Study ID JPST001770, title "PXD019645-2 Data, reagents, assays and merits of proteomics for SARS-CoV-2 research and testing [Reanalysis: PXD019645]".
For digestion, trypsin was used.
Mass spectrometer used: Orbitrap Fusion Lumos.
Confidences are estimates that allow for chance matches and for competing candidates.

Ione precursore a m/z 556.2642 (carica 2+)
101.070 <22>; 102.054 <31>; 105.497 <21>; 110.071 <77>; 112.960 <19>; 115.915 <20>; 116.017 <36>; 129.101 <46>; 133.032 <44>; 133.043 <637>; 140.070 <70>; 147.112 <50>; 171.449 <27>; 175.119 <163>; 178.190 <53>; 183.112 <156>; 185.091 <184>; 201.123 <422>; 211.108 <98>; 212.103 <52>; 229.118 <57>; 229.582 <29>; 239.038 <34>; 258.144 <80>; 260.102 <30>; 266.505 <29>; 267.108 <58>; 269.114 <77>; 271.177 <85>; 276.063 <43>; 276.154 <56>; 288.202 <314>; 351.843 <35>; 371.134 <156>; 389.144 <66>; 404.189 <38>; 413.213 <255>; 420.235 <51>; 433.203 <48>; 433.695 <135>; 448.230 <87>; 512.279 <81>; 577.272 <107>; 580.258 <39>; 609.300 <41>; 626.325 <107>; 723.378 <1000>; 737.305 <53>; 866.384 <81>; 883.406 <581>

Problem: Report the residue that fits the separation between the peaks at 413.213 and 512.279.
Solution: A gap of 99.066 fits valine (V), residue mass 99.068.

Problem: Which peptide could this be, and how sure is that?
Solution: EVC(+57.02)PNVHEK (almost certain)

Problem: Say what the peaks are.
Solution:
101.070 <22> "none"; 102.054 <31> "a1"; 105.497 <21> "none"; 110.071 <77> "imm(H)"; 112.960 <19> "none"; 115.915 <20> "none"; 116.017 <36> "none"; 129.101 <46> "y1-H2O"; 133.032 <44> "none"; 133.043 <637> "imm(C(cam))"; 140.070 <70> "none"; 147.112 <50> "y1"; 171.449 <27> "none"; 175.119 <163> "none"; 178.190 <53> "none"; 183.112 <156> "none"; 185.091 <184> "none"; 201.123 <422> "a2"; 211.108 <98> "b2-H2O"; 212.103 <52> "int(PN)"; 229.118 <57> "b2"; 229.582 <29> "none"; 239.038 <34> "none"; 258.144 <80> "y2-H2O"; 260.102 <30> "none"; 266.505 <29> "none"; 267.108 <58> "int(HE)"; 269.114 <77> "none"; 271.177 <85> "none"; 276.063 <43> "none"; 276.154 <56> "y2"; 288.202 <314> "none"; 351.843 <35> "none"; 371.134 <156> "b3-H2O"; 389.144 <66> "b3"; 404.189 <38> "none"; 413.213 <255> "y3"; 420.235 <51> "none"; 433.203 <48> "y7-H2O²⁺"; 433.695 <135> "y7-NH3²⁺"; 448.230 <87> "int(PNVH)"; 512.279 <81> "y4"; 577.272 <107> "int(PNVHE)"; 580.258 <39> "none"; 609.300 <41> "y5-NH3"; 626.325 <107> "y5"; 723.378 <1000> "y6"; 737.305 <53> "none"; 866.384 <81> "y7-NH3"; 883.406 <581> "y7"

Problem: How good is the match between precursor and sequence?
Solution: The calculated m/z comes out at 556.2637, for an error of +0.9 ppm.

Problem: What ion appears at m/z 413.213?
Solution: The peak at m/z 413.213 is the ion y3, which here means the last 3 residues (HEK), charge 1+.

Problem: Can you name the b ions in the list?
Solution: b2 and b3.